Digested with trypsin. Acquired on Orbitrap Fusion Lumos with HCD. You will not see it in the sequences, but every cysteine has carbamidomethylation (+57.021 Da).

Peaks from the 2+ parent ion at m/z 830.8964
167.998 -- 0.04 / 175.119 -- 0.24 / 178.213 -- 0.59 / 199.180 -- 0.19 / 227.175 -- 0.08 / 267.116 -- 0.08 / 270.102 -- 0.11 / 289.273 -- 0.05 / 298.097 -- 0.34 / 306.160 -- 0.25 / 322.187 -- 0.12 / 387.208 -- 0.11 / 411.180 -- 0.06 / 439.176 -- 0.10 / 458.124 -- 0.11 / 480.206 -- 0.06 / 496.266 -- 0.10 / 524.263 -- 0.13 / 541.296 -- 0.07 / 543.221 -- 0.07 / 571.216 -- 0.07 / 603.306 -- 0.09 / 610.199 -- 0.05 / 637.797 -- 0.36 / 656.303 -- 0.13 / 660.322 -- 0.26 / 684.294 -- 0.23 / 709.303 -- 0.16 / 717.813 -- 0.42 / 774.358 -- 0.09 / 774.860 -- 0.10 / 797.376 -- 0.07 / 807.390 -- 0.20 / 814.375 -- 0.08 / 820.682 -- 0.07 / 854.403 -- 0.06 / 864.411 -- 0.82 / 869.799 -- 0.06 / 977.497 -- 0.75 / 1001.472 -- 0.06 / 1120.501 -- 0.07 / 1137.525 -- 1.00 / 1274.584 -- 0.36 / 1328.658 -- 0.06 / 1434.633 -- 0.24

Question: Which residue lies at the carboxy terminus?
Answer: Arginine (R).

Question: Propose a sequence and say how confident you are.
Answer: LLCHCLGFGSGHFR
How sure: very strong

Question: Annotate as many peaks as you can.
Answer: 175.119 -> y1, 322.187 -> y2, 603.306 -> y5, 660.322 -> y6, 807.390 -> y7, 864.411 -> y8, 977.497 -> y9, 1137.525 -> y10, 1274.584 -> y11, 637.797 -> y11²⁺, 1434.633 -> y12, 717.813 -> y12²⁺, 774.358 -> y13²⁺, 227.175 -> b2, 387.208 -> b3, 524.263 -> b4, 684.294 -> b5, 797.376 -> b6, 854.403 -> b7, 1001.472 -> b8, 1120.501 -> y10-NH3, 709.303 -> y12-NH3²⁺, 199.180 -> a2, 656.303 -> a5, 270.102 -> internal CH-CO, 298.097 -> internal CH, 411.180 -> internal LCH, 458.124 -> internal CHC, 571.216 -> internal LCHC, 774.860 -> y13²⁺ M+1

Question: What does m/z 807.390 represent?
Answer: Peak m/z 807.390 -> y7: the last 7 residues (FGSGHFR), charge 1+.

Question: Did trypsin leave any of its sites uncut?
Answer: No.